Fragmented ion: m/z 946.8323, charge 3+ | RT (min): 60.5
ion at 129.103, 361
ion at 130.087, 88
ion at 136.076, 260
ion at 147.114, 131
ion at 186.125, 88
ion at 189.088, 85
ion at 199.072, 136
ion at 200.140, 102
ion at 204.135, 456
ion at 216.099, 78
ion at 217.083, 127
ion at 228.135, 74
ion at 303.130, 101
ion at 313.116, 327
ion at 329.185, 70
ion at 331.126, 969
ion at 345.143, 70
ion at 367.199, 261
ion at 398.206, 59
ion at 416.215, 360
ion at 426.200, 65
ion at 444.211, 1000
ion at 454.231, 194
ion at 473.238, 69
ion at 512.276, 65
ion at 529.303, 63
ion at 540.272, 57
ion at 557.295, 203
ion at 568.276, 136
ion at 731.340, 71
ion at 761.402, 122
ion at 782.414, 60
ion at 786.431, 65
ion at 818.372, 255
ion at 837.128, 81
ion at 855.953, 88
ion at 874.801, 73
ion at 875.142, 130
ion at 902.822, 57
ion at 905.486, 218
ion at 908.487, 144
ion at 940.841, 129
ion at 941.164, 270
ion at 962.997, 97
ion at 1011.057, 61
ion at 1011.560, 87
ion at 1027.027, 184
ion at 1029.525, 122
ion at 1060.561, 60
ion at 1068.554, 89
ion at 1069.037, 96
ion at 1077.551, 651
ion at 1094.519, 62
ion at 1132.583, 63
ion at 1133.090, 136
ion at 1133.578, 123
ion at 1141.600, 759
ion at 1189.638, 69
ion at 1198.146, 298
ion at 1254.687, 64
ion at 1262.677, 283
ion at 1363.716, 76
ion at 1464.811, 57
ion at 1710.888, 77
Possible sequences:
  DTNLIKTQDVFTVIRYISYNSYGK (confidence 0.99)
PTMs: none; Chemical formula: C129H200N32O40; Cleavages seen: 20 of 23; Protein: Glutamyl aminopeptidase (ENPEP, Q07075); Residues: 841-864
Interpreted peaks: 147.114 [y1+ +K], 204.135 [y2+ +G], 367.199 [y3+ +Y], 454.231 [y4+ +S], 568.276 [y5+ +N], 731.340 [y6+ +Y], 818.372 [y7+ +S], 1094.519 [y9+ +YI], 1363.716 [y11+ +IR], 782.414 [y13++ +TV], 1710.888 [y14+ +F], 855.953 [y14++], 905.486 [y15++ +V], 962.997 [y16++ +D], 1027.027 [y17++ +Q], 1077.551 [y18++ +T], 1141.600 [y19++ +K], 1198.146 [y20++ +I], 1254.687 [y21++ +L], 874.801 [y22+++ +N], 908.487 [y23+++ +T], 217.083 [b2+ +DT], 331.126 [b3+ +N], 444.211 [b4+ +L], 557.295 [b5+ +I], 1029.525 [b9+], 1011.057 [b17++], 129.103 [y1-H2O+], 130.087 [y1-NH3+], 186.125 [y2-H2O+], 1068.554 [y18-H2O++], 1069.037 [y18-NH3++], 1132.583 [y19-H2O++], 1133.090 [y19-NH3++], 1189.638 [y20-NH3++], 199.072 [b2-H2O+], 313.116 [b3-H2O+], 426.200 [b4-H2O+], 540.272 [b5-NH3+], 189.088 [a2+], 303.130 [a3+], 416.215 [a4+], 529.303 [a5+], 941.164 [prec-NH3+++], 200.140 [NL-CO internal], 216.099 [TN internal], 228.135 [NL internal], 329.185 [TNL internal], 345.143 [TQD internal], 473.238 [KTQD internal], 136.076 [Y immonium], 875.142 [y22+++ iso1], 1011.560 [b17++ iso1]

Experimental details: Derived from Homo sapiens. The proteins underwent trypsin digestion. Frag. method: HCD.